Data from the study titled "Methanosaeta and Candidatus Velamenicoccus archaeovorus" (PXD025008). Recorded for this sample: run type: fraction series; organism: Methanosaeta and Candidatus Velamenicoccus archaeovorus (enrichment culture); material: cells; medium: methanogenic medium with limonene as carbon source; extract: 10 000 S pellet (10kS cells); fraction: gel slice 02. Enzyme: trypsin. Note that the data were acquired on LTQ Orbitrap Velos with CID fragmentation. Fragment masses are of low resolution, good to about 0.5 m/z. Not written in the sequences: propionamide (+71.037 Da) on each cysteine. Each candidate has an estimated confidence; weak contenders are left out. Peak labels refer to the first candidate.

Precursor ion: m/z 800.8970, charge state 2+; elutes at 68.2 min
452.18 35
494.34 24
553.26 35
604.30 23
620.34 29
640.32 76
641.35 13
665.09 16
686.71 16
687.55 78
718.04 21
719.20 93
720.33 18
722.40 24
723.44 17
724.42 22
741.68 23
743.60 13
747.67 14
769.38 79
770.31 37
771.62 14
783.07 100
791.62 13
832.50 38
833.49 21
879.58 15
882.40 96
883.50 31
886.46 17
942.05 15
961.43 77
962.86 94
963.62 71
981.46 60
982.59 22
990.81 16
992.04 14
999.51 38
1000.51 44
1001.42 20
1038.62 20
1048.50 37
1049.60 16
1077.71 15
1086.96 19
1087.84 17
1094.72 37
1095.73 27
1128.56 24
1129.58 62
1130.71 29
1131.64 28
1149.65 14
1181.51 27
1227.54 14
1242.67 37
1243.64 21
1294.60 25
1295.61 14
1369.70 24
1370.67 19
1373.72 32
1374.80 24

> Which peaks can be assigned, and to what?
452.18: y4; 553.26: y5; 640.32: y6; 769.38: y7; 882.40: y8; 981.46: y9; 1094.72: y10; 743.60: y13 2+; 620.34: b5; 832.50: b7; 961.43: b8; 1048.50: b9; 1149.65: b10; 1369.70: b12; 1294.60: b11-H2O; 641.35: y6 M+1; 770.31: y7 M+1; 833.49: b7 M+1; 883.50: y8 M+1; 982.59: y9 M+1; 1049.60: b9 M+1; 1095.73: y10 M+1; 1295.61: b11-H2O M+1; 1370.67: b12 M+1

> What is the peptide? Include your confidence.
DLDYLVLESTYGGR
Assignment confidence: 0.99

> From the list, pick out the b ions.
b5, b7, b8, b9, b10 and b12.

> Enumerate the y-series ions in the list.
y4, y5, y6, y7, y8, y9, y10 and y13.